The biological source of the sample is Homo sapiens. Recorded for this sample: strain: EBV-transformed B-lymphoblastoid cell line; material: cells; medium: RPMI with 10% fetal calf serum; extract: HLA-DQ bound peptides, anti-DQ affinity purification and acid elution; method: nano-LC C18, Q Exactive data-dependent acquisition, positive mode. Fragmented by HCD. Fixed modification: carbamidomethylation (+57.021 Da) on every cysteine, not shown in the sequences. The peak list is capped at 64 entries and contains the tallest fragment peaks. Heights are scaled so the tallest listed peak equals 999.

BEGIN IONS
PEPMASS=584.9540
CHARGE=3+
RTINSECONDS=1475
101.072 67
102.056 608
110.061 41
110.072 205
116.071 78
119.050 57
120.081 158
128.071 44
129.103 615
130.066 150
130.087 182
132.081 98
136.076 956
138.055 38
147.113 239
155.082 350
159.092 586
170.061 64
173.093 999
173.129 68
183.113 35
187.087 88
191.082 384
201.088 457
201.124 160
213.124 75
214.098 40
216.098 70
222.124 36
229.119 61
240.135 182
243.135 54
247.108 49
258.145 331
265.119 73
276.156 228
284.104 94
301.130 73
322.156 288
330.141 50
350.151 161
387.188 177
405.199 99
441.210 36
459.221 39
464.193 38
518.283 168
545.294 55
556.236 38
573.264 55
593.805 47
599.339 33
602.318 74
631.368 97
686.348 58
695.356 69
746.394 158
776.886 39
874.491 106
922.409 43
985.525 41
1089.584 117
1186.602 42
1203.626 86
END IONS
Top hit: AEYWNSQKDILEEK, probability 99%
Mods: none
Chemical formula: C78H117N19O27
Error: +2.0 ppm
Explained intensity: 75%
Bonds covered: 11 of 13
Protein: HLA class II histocompatibility antigen, DP beta 1 chain (HLA-DPB1, P04440)
Protein positions: 85-98
Taxon: Homo sapiens
Interpreted peaks:
ion	m/z
Q immonium	101.07
E immonium	102.06
y1-H2O	129.10
y1-NH3	130.09
Y immonium	136.08
y1	147.11
W immonium	159.09
a2	173.09
b2	201.09
int(DI-CO)	201.12
int(SQ)	216.10
int(DI)	229.12
int(LE)	243.14
y2-H2O	258.15
y2	276.16
int(WN)	301.13
int(YW-CO)	322.16
int(NSQ)	330.14
int(YW)	350.15
y3-H2O	387.19
y3	405.20
int(SQKD)	459.22
int(YWN)	464.19
y4	518.28
y9++	545.29
y10-NH3++	593.81
y10++	602.32
y5	631.37
y11-H2O++	686.35
y11++	695.36
y6	746.39
y12++	776.89
y7	874.49
y8-NH3	985.53
y9	1089.58
y10-NH3	1186.60
y10	1203.63